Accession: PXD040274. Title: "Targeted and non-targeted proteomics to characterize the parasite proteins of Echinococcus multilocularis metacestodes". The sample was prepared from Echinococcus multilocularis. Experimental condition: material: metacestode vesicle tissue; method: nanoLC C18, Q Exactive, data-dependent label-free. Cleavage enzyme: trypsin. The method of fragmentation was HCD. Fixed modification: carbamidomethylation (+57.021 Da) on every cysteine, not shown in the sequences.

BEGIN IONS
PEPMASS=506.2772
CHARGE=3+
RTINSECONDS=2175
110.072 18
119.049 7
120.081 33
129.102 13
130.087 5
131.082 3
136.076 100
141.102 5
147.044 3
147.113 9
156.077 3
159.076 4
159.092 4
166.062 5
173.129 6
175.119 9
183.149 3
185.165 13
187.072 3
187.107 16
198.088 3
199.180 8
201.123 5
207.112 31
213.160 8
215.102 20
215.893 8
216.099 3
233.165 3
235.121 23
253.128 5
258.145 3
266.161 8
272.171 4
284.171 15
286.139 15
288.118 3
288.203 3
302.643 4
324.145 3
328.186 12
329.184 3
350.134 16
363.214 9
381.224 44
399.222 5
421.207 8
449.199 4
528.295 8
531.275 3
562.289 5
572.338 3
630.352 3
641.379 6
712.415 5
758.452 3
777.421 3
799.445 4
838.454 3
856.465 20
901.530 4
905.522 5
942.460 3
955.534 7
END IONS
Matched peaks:
  147.113 y1 +K
  284.171 y2 +H
  381.224 y3 +P
  528.295 y4 +F
  641.379 y5 +L
  712.415 y6 +A
  799.445 y7 +S
  856.465 y8 +G
  955.534 y9 +V
  350.134 b3 +YAD
  449.199 b4 +V
  562.289 b5 +L
  129.102 y1-H2O
  130.087 y1-NH3
  266.161 y2-H2O
  363.214 y3-H2O
  838.454 y8-H2O
  207.112 a2
  421.207 a4
  131.082 int SA-CO
  159.076 int SA
  185.165 int VL-CO
  187.072 int AD
  187.107 int DV-CO
  198.088 int GSA-H2O
  213.160 int VL
  215.102 int DV
  216.099 int GSA
  235.121 int PH
  286.139 int ADV
  328.186 int DVL
  329.184 int GSAL
  399.222 int ADVL
  110.072 immonium H
  120.081 immonium F
  136.076 immonium Y
Top candidate: YADVLVGSALFPHK [confident]
Modified residues: none; Precursor error: +0.8 ppm; Bond coverage: 11 of 13; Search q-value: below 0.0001; Order not shown by the fragments: Y1-D3